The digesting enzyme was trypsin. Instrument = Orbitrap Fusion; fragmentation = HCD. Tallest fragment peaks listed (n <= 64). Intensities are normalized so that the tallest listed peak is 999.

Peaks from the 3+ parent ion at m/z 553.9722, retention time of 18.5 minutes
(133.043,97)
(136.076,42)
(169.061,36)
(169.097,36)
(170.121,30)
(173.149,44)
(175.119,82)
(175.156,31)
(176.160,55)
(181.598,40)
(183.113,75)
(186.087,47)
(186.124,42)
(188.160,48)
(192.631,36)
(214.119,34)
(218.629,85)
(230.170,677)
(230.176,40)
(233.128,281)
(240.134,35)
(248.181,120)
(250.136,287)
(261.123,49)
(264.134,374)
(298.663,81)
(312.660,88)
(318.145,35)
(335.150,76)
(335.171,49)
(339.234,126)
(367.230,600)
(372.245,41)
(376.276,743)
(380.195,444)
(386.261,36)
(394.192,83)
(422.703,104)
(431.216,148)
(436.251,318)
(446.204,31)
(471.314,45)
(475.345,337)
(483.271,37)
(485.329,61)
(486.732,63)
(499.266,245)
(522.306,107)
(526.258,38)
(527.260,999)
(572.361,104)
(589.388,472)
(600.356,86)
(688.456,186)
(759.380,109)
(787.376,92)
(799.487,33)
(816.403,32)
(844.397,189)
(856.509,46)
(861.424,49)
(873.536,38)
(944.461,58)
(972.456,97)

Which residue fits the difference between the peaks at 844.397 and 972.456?
Subtraction gives 128.059, which matches the residue mass of glutamine (Q) (128.059).

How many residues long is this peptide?
Number of residues: 10.

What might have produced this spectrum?
(tmt)-HC(cam)PYGQVNVK(tmt) (secure, 99%)

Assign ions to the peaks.
* 133.043 = imm C(cam)
* 136.076 = imm Y
* 186.087 = int. GQ
* 186.124 = int. VN-CO
* 214.119 = int. VN
* 230.170 = cleaved tag
* 233.128 = int. PY-CO
* 261.123 = int. PY
* 264.134 = b2^2
* 312.660 = b3^2
* 318.145 = int. PYG
* 339.234 = a1
* 367.230 = b1
* 376.276 = y1
* 394.192 = b4^2
* 422.703 = b5^2
* 446.204 = int. PYGQ
* 475.345 = y2
* 486.732 = b6^2
* 499.266 = a2
* 527.260 = b2
* 572.361 = y3-NH3
* 589.388 = y3
* 688.456 = y4
* 759.380 = a4
* 787.376 = b4
* 799.487 = y5-NH3
* 816.403 = a5
* 844.397 = b5
* 856.509 = y6-NH3
* 873.536 = y6
* 944.461 = a6
* 972.456 = b6

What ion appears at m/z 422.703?
The signal at m/z 422.703 is annotated b5^2: the first 5 residues (HCPYG), charge 2+.

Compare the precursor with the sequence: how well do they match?
The expected m/z is 553.9729, making the error -1.2 ppm.

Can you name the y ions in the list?
y1, y2, y3, y4 and y6.